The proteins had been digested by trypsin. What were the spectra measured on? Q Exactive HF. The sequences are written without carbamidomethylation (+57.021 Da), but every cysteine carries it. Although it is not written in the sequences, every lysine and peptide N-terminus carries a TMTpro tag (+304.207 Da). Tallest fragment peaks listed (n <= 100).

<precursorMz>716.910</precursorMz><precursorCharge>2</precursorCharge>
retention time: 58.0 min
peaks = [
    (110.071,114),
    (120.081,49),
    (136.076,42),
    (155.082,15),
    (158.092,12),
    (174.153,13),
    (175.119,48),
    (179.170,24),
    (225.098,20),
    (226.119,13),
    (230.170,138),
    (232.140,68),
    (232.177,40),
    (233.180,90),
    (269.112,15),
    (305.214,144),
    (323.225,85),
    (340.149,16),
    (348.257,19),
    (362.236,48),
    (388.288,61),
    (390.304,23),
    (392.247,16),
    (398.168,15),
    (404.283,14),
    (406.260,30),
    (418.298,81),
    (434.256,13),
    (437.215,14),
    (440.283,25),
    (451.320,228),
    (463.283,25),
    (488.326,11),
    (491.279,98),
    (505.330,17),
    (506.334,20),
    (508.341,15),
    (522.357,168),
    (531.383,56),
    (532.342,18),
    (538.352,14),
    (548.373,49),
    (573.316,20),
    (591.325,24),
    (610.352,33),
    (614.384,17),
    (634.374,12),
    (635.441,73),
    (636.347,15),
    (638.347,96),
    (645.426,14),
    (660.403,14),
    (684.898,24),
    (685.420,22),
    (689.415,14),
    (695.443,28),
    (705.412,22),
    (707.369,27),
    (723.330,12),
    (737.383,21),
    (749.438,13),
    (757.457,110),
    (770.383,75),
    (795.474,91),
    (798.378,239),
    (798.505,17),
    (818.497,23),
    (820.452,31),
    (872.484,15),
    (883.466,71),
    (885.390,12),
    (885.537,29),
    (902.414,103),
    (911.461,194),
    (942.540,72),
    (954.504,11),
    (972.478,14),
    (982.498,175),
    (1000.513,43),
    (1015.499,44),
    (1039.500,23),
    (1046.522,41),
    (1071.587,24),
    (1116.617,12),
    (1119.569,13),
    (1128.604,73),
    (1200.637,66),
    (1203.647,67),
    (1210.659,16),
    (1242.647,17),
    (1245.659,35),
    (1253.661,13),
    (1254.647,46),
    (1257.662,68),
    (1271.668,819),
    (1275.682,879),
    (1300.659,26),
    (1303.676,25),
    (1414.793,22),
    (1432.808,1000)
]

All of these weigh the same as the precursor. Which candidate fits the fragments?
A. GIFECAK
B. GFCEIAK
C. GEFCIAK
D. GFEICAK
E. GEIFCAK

C. For the b and y ions, the match counts are 6 for A, 8 for B, 12 for C, 8 for D and 8 for E.

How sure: almost certain, 99%
Explained peaks: 120.081 imm. F, 305.214 intact tag, 362.236 b1, 451.320 y1, 463.283 a2, 491.279 b2, 505.330 y2-NH3, 522.357 y2, 610.352 a3, 635.441 y3, 638.347 b3, 770.383 a4, 795.474 y4, 798.378 b4, 883.466 a5, 911.461 b5, 942.540 y5, 954.504 a6, 982.498 b6, 1071.587 y6, 1432.808 p